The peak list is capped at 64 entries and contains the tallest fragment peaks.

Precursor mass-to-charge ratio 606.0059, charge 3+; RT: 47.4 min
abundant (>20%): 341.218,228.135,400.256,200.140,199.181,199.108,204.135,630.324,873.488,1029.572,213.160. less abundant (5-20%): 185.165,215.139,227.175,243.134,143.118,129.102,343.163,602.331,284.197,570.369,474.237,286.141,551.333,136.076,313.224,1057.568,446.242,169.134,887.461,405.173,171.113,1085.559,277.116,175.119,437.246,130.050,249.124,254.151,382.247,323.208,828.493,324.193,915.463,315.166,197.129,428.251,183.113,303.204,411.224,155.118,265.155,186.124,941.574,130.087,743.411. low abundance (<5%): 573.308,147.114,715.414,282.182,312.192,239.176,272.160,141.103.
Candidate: [Carbamidomethyl]-ILGLGDLGVYGMGIPVGK
Est. probability: 0.40
Other contenders: other (prob. 0.60)
Ions assigned:
341.218,b3
228.135,int. GLG
400.256,y4
204.135,y2
143.118,a1
129.102,y1-18
343.163,int. GLGD
284.197,b2
570.369,y6
286.141,int. LGD
136.076,imm Y
313.224,a3
171.113,b1
254.151,int. PVG
382.247,y4-18
323.208,b3-18
303.204,y3
186.124,y2-18
130.087,y1-17
147.114,y1

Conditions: Sample: Mus musculus. Sample details: strain: C57BL/6; material: knee joint cartilage; health: osteoarthritis (anterior cruciate ligament transection). Enzyme used for proteolysis: trypsin. Acquired on Q Exactive HF.